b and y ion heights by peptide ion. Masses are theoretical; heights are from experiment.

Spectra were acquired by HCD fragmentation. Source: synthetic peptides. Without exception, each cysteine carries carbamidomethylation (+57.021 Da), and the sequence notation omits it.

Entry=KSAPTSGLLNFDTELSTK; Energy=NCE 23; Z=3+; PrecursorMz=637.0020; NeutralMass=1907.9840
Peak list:
(742.409 100) b8+ | (793.394 71) y7+
(1054.505 53) y9+ | (940.462 46) y8+
(855.493 42) b9+ | (629.325 40) b7+
(678.367 35) y6+ | (371.708 25) b8++
(485.272 25) b5+ | (969.536 24) b10+
(558.806 22) b11++ | (428.250 21) b9++
(527.756 21) y9++ | (335.193 19) y3+
(470.735 15) y8++ | (584.298 12) y10++
(448.277 11) y4+ | (577.319 11) y5+
(287.171 9) b3+ | (616.320 8) b12++
(248.160 6) y2+ | (811.917 6) y15++
(1167.589 6) y10+ | (666.843 5) b13++
(315.166 4) b7++ | (572.304 4) b6+
(731.365 4) b14++ | (147.113 3) y1+
(339.687 3) y6++ | (787.907 2) b15++
(831.423 2) b16++ | (216.134 1) b2+
(847.436 1) y16++

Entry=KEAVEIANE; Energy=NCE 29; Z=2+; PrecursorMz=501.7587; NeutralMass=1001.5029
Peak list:
(262.103 100) y2+ | (148.060 88) y1+
(670.377 73) b6+ | (557.293 60) b5+
(741.414 44) b7+ | (428.250 28) b4+
(333.140 21) y3+ | (258.145 15) b2+
(329.182 15) b3+ | (855.457 14) b8+
(371.211 8) b7++ | (335.692 7) b6++
(446.225 5) y4+ | (279.150 4) b5++
(575.267 2) y5+

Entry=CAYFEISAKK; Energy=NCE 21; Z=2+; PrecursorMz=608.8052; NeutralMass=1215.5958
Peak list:
(985.535 100) y8+ | (232.075 72) b2+
(822.472 65) y7+ | (395.138 52) b3+
(675.404 25) y6+ | (147.113 19) y1+
(433.277 17) y4+ | (493.271 16) y8++
(546.361 15) y5+ | (671.249 13) b5+
(542.207 12) b4+ | (784.333 10) b6+
(1056.572 9) y9+ | (871.365 5) b7+
(346.245 4) y3+ | (528.790 4) y9++
(942.403 4) b8+ | (275.208 3) y2+

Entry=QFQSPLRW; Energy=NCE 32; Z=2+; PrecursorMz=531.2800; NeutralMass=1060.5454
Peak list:
(658.367 100) y5+ | (786.426 90) y6+
(571.335 89) y4+ | (429.235 29) b7++
(205.097 21) y1+ | (276.134 20) b2+
(933.494 13) y7+ | (286.171 12) y4++
(361.198 12) y2+ | (474.282 9) y3+
(329.687 4) y5++ | (857.463 3) b7+

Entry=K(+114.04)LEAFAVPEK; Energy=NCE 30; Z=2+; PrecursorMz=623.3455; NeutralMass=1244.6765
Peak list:
(373.208 100) y3+ | (873.483 31) b7+
(890.462 23) y8+ | (147.113 12) y1+
(774.414 12) b6+ | (356.229 10) b2+
(485.272 9) b3+ | (761.419 9) y7+
(472.277 7) y4+ | (690.382 6) y6+
(1003.546 6) y9+ | (276.155 5) y2+
(543.314 5) y5+ | (703.377 5) b5+
(556.309 4) b4+

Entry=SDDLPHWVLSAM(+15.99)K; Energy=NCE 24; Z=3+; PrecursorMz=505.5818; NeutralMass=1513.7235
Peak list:
(656.840 100) y11++ | (542.784 85) y9++
(203.066 37) b2+ | (318.093 29) b3+
(714.353 28) y12++ | (599.326 15) y10++
(494.258 13) y8++ | (565.301 11) y5+
(452.217 9) y4+ | (850.449 9) y7+
(664.370 7) y6+ | (431.177 3) b4+
(147.113 2) y1+ | (294.148 2) y2+
(365.185 2) y3+ | (426.188 2) b7++
(475.722 2) b8++ | (665.289 2) b6+
(950.437 2) b8+ | (987.508 2) y8+
(1084.561 2) y9+ | (283.154 1) y5++
(333.148 1) b6++ | (851.368 1) b7+

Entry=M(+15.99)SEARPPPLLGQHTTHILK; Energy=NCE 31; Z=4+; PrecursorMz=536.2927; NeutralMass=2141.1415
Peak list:
(574.333 100) y10++ | (147.113 76) y1+
(665.709 75) y18+++ | (679.401 72) y12++
(636.699 71) y17+++ | (593.684 67) y16+++
(260.197 54) y2+ | (630.875 54) y11++
(712.435 50) y6+ | (517.791 43) y9++
(425.251 31) y7++ | (849.494 29) y7+
(611.388 25) y5+ | (393.184 21) b7++
(1034.574 21) y9+ | (776.454 20) y14++
(517.972 19) y14+++ | (727.928 18) y13++
(885.441 18) b16++ | (373.281 17) y3+
(816.912 10) b15++ | (235.075 9) b2+
(441.711 9) b8++ | (485.621 9) y13+++
(344.658 8) b6++ | (383.224 7) y10+++
(498.253 5) b9++ | (570.005 5) y15+++

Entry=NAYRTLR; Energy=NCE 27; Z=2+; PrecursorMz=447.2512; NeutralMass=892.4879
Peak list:
(175.119 100) y1+ | (719.383 63) b6+
(389.251 36) y3+ | (186.087 33) b2+
(505.252 14) b4+ | (354.711 13) y5++
(606.299 12) b5+ | (288.203 10) y2+
(390.230 10) y6++ | (779.452 5) y6+
(349.151 3) b3+

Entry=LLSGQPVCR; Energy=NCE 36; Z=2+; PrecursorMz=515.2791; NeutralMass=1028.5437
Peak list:
(803.383 100) y7+ | (531.271 53) y4+
(716.351 18) y6+ | (227.175 14) b2+
(916.467 10) y8+ | (175.119 7) y1+
(335.150 4) y2+ | (659.329 4) y5+
(266.139 3) y4++ | (314.207 2) b3+
(434.218 2) y3+

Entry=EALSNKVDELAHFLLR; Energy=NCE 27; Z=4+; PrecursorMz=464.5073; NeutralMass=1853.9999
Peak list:
(514.619 100) y13+++ | (557.306 34) y9++
(552.314 31) y14+++ | (606.840 21) y10++
(485.609 16) y12+++ | (548.355 14) y4+
(343.211 12) y5++ | (499.793 10) y8++
(670.888 8) y11++ | (685.414 8) y5+
(435.271 7) y7++ | (447.594 7) y11+++
(378.729 6) y6++ | (756.452 6) y6+
(401.287 5) y3+ | (575.993 4) y15+++
(201.087 3) b2+ | (175.119 2) y1+
(288.203 2) y2+ | (727.909 2) y12++
(771.425 2) y13++ | (857.436 2) b8+

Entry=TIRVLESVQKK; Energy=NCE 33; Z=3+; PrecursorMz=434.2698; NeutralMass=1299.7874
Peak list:
(470.309 100) b4+ | (583.393 89) b5+
(589.367 89) y5+ | (371.240 79) b3+
(147.113 77) y1+ | (275.208 61) y2+
(712.435 55) b6+ | (543.835 48) y9++
(403.266 41) y3+ | (718.409 41) y6+
(600.377 35) y10++ | (502.335 34) y4+
(799.467 33) b7+ | (295.187 20) y5++
(215.139 17) b2+ | (186.124 12) b3++
(235.658 9) b4++ | (898.536 9) b8+
(251.671 8) y4++ | (577.848 6) b10++
(831.493 5) y7+ | (292.200 4) b5++
(416.250 4) y7++

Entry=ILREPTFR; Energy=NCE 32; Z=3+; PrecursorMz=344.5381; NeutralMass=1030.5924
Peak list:
(459.761 100) y7++ | (520.288 29) y4+
(175.119 26) y1+ | (403.219 20) y6++
(649.330 18) y5+ | (322.187 12) y2+
(423.235 9) y3+ | (383.277 3) b3+
(512.319 3) b4+